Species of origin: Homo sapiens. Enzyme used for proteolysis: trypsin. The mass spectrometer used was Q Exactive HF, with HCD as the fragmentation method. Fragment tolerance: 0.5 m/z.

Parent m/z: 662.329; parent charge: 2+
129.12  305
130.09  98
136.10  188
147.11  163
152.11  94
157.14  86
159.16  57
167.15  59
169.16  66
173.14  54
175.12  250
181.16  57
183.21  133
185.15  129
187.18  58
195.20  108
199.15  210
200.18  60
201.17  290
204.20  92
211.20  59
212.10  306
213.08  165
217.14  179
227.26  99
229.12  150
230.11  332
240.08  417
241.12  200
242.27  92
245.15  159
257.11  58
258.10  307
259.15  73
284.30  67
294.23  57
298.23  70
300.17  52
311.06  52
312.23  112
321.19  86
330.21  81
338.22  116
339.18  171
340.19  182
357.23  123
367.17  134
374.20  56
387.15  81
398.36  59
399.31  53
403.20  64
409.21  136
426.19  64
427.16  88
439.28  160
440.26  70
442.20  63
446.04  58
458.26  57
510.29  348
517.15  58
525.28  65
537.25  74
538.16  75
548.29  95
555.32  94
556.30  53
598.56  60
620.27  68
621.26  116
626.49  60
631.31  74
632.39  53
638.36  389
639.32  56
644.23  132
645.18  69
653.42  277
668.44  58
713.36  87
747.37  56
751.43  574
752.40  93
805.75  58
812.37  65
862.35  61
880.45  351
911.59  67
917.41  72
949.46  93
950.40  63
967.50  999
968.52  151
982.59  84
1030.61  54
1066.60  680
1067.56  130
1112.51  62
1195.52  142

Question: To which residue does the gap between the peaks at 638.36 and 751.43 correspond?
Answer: The observed gap, 113.07, agrees with the residue mass of leucine or isoleucine (L/I), 113.08.

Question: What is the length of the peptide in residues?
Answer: Residue count: 11.

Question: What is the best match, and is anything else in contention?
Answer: QEVSELQATYR
How sure: very strong

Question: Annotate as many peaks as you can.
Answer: 136.10 [imm. Y]; 157.14 [y1-H2O]; 175.12 [y1]; 230.11 [a2]; 240.08 [b2-H2O]; 258.10 [b2]; 321.19 [y2-NH3]; 338.22 [y2]; 339.18 [b3-H2O]; 340.19 [b3-NH3]; 357.23 [b3]; 426.19 [b4-H2O]; 427.16 [b4-NH3]; 439.28 [y3]; 510.29 [y4]; 555.32 [b5-H2O]; 620.27 [y5-H2O]; 638.36 [y5]; 639.32 [y5 13C]; 653.42 [parent-H2O++]; 668.44 [b6-H2O]; 751.43 [y6]; 752.40 [y6 13C]; 880.45 [y7]; 949.46 [y8-H2O]; 967.50 [y8]; 1066.60 [y9]; 1067.56 [y9 13C]; 1195.52 [y10]

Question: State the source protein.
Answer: Activating signal cointegrator 1 (TRIP4, Q15650), residues 479 to 489.

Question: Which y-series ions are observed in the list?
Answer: y1, y2, y3, y4, y5, y6, y7, y8, y9 and y10.

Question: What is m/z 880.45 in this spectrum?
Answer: m/z 880.45, ion y7, the last 7 residues (ELQATYR), charge 1+.